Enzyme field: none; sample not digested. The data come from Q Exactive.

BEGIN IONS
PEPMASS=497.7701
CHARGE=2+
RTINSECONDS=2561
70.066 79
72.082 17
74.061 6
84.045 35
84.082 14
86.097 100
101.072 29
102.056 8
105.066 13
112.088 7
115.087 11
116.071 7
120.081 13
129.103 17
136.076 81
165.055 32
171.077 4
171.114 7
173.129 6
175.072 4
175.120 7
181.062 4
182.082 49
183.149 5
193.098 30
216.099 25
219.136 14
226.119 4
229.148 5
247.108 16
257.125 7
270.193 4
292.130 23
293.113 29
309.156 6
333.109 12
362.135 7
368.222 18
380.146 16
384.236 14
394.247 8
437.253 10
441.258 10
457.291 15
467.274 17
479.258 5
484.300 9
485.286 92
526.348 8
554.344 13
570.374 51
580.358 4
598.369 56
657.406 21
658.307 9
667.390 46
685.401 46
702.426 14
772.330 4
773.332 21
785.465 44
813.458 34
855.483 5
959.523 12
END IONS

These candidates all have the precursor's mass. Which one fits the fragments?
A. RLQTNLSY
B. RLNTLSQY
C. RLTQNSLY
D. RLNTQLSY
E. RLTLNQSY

The answer is B. Totals of matched b and y ions: 3 for A, 7 for B, 3 for C, 5 for D and 4 for E.

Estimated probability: 0.99
Ion assignments: 74.06 -> imm T, 84.05 -> imm Q-NH3, 86.10 -> imm L/I, 101.07 -> imm Q, 112.09 -> imm R-NH3, 136.08 -> imm Y, 182.08 -> y1, 216.10 -> internal-NT, 270.19 -> b2, 292.13 -> y2-H2O, 293.11 -> y2-NH3, 380.15 -> y3-NH3, 384.24 -> b3, 457.29 -> a4, 467.27 -> b4-H2O, 485.29 -> b4, 570.37 -> a5, 580.36 -> b5-H2O, 598.37 -> b5, 657.41 -> a6, 667.39 -> b6-H2O, 685.40 -> b6, 785.47 -> a7, 813.46 -> b7